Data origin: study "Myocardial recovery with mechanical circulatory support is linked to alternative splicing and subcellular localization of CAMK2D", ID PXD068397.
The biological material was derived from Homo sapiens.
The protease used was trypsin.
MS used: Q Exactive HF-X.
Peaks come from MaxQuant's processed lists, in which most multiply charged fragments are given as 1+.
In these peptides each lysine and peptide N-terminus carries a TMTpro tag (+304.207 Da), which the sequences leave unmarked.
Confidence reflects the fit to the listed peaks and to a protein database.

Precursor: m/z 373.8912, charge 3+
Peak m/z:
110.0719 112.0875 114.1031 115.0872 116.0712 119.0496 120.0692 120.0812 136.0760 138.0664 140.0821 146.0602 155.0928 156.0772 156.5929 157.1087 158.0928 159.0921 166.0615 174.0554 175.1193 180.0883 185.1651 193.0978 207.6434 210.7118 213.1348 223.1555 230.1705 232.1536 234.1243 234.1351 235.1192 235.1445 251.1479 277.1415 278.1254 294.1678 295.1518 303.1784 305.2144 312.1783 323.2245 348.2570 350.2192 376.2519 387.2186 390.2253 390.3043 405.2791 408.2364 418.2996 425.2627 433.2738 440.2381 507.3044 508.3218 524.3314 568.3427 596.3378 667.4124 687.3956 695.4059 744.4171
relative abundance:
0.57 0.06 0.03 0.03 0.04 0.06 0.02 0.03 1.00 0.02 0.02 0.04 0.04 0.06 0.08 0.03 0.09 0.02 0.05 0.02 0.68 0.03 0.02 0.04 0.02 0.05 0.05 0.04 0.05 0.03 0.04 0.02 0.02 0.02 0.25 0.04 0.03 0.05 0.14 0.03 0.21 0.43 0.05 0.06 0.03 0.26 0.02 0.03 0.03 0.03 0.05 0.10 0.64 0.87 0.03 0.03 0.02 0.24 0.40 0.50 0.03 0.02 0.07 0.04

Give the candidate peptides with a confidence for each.
#1 AGYVLHR: 98%

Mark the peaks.
y1 +R: 175.12
y2 +H: 312.18
y2++: 156.59
y3 +L: 425.26
y3++: 213.13
y4 +V: 524.33
y5 +Y: 687.40
y6 +G: 744.42
b1 +A: 376.25
b2 +G: 433.27
b3 +Y: 596.34
b4 +V: 695.41
y1-H2O: 157.11
y1-NH3: 158.09
y2-H2O: 294.17
y2-NH3: 295.15
y3-NH3: 408.24
y4-NH3: 507.30
a1: 348.26
a2: 405.28
a3: 568.34
a4: 667.41
internal VLH: 350.22
imm H: 110.07
imm R-NH3: 112.09
imm Y: 136.08
cleaved tag: 305.21

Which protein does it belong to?
Mannan-binding lectin serine protease 2 (MASP2, O00187), residues 169 to 175.

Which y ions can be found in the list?
y1, y2, y3, y4, y5 and y6.

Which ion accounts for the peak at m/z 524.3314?
m/z 524.3314: y4, the last 4 residues (VLHR), charge 1+.